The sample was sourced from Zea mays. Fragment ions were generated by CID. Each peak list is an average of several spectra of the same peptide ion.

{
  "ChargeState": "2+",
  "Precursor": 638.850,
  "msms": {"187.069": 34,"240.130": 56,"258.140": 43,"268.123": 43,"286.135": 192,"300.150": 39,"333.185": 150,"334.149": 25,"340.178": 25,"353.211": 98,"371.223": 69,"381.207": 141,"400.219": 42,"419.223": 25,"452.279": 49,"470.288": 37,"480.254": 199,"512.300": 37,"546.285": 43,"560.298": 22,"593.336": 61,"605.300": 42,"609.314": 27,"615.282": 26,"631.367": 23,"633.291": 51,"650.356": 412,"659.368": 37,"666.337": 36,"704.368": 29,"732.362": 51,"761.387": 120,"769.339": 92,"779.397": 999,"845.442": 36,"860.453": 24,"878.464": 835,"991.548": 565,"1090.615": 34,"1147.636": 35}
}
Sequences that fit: {"EGVLVEGLFWK": "99%"}
Modifications: none
Stretches of unproven order: W10-K11
Assigned peaks: 779.40 is y6, 878.46 is y7, 991.55 is y8, 650.36 is y5, 480.25 is y3, 286.14 is b3, 333.19 is y2, 381.21 is b4-H2O, 761.39 is y6-H2O, 593.34 is y4, 258.14 is a3, 268.12 is b3-H2O, 300.15 is EGL internal, 666.34 is b7-H2O, 1147.64 is y10, 187.07 is b2, 1090.62 is y9, 609.31 is b6-H2O, 334.15 is FW internal, 860.45 is y7-H2O